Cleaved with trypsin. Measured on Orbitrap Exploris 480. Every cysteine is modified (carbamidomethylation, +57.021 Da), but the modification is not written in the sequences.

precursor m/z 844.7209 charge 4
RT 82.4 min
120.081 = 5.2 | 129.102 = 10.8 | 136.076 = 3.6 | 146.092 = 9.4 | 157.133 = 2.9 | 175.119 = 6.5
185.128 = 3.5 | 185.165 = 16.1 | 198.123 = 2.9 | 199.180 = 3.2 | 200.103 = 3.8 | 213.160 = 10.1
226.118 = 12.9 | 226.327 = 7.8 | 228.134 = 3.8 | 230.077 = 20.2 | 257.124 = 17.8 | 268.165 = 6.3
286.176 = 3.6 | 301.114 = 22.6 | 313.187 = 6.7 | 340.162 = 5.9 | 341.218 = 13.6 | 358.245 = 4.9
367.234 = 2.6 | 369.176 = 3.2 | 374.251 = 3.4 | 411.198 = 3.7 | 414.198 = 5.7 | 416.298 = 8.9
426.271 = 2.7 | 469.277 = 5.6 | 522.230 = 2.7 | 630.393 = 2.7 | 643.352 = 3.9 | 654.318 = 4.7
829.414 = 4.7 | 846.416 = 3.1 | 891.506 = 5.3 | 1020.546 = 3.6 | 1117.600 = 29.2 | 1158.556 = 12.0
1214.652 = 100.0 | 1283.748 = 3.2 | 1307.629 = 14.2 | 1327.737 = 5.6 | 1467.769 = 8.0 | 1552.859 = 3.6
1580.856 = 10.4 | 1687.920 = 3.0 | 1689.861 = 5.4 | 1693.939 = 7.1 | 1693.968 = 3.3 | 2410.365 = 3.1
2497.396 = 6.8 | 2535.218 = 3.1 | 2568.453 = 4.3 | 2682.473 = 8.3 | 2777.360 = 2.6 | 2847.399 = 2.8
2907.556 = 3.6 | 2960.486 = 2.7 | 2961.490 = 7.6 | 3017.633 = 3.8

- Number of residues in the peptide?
  The peptide has 30 residues.

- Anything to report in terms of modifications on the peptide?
  No modification to report.

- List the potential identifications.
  {"LVQQPQNASTFINRPALGILPPENFVDKLR": "confident, 99%"}

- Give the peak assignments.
  imm. F: 120.081
AL-CO internal: 157.133
y1: 175.119
AL internal: 185.128
a2: 185.165
QP-CO internal: 198.123
b2: 213.160
QP internal: 226.118
VQ internal: 228.134
QQ internal: 257.124
PQN internal: 340.162
b3: 341.218
PQNA internal: 411.198
y3: 416.298
b4: 469.277
y5: 630.393
y7: 891.506
y8: 1020.546
y9: 1117.600
y10: 1214.652
y11: 1327.737
y21: 2410.365
y22: 2497.396
y24: 2682.473
y27-H2O: 3017.633

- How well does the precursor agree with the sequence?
  A theoretical m/z of 844.7188 puts the error at +2.4 ppm.

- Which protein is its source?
  4-aminobutyrate aminotransferase, mitochondrial (Abat, P50554), residues 115 to 144.

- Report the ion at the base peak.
  Ion y10 is the peak at m/z 1214.652: the last 10 residues (PPENFVDKLR), charge 1+.